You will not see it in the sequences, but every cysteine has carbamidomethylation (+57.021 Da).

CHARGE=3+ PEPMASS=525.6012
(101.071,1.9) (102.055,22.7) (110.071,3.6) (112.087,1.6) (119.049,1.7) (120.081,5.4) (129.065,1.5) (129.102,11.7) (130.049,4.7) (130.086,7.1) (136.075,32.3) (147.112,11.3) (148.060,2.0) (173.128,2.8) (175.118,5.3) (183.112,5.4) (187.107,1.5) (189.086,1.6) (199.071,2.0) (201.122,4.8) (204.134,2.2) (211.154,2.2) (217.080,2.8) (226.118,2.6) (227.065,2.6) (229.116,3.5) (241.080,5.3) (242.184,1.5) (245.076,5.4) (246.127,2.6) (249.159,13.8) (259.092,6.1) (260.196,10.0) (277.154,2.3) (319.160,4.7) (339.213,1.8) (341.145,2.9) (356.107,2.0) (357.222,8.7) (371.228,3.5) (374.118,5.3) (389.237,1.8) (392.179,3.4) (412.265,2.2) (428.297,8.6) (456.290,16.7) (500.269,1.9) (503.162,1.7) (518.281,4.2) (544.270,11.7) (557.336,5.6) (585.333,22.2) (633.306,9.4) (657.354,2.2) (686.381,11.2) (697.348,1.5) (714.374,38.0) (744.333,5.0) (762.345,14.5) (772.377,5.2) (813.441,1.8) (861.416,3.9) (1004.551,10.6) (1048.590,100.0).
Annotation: 147.112 y1 +K, 260.196 y2 +L, 389.237 y3 +E, 518.281 y4 +E, 633.306 y5 +D, 762.345 y6 +E, 861.416 y7 +V, 357.222 b3 +RVT, 456.290 b4 +V, 585.333 b5 +E, 714.374 b6 +E, 813.441 b7 +V, 129.102 y1-H2O, 130.086 y1-NH3, 242.184 y2-H2O, 371.228 y3-H2O, 500.269 y4-H2O, 744.333 y6-H2O, 120.081 b2-NH3++, 339.213 b3-H2O, 697.348 b6-NH3, 428.297 a4, 557.336 a5, 686.381 a6, 356.107 int EDE-H2O, 374.118 int EDE, 503.162 int EDEE, 102.055 Imm-E, 112.087 Imm-R-NH3
Assignment: RVTVEEVEDEELK
Confidence: confident
Modifications: none
Monoisotopic mass: 1573.7835 Da
Precursor error: -1.1 ppm
Intensity explained: 48%
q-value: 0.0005
Protein: Heat shock protein (DASC09_042950, A0AAV5QPV1)
Observed mass: 1573.782 Da

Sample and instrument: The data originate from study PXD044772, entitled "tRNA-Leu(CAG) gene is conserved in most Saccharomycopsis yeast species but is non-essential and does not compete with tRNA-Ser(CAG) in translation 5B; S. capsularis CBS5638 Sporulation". The sample originates from Saccharomycopsis capsularis. Conditions of this sample: strain: CBS5638; material: cells; treatment: sporulation; time: 24 days; medium: YM agar. Enzyme: trypsin. Instrument: Q Exactive. The software merged each recognised isotope cluster into one peak at charge 1.